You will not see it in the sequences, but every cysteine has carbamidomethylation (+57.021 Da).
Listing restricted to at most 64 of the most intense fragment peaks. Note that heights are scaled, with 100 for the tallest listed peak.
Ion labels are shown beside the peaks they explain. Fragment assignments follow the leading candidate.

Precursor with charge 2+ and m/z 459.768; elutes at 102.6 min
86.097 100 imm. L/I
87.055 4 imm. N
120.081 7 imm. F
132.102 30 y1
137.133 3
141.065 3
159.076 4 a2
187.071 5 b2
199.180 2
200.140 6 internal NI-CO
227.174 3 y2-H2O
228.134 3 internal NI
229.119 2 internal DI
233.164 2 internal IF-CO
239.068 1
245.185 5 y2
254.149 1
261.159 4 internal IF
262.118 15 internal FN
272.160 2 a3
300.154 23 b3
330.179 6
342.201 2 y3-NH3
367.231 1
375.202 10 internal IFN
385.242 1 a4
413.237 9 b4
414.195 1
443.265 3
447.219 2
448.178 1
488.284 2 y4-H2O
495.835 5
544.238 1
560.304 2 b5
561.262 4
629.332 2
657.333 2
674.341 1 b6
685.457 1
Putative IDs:
#1 ADIIFNIL (firm)
Mods: none
Calculated monoisotopic mass: 917.5222 Da
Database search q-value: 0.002
Protein match: Uncharacterized protein (SMACR_00871, A0A8S9A7H8)
Species: Sordaria macrospora
Observed mass: 917.521 Da
Order taken from the database: A1-D2

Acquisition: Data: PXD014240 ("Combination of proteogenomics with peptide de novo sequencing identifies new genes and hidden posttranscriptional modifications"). Material from Sordaria macrospora was analysed. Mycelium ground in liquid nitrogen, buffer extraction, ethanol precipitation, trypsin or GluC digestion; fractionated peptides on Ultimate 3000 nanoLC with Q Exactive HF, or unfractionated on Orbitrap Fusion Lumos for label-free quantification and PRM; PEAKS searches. Conditions of this sample: strain: R19027 (wild type); genotype: wild type; genome: PRJNA391581; material: mycelium; time: 7 days; medium: BMM liquid medium; method: trypsin digestion, pH 8. Digest: trypsin.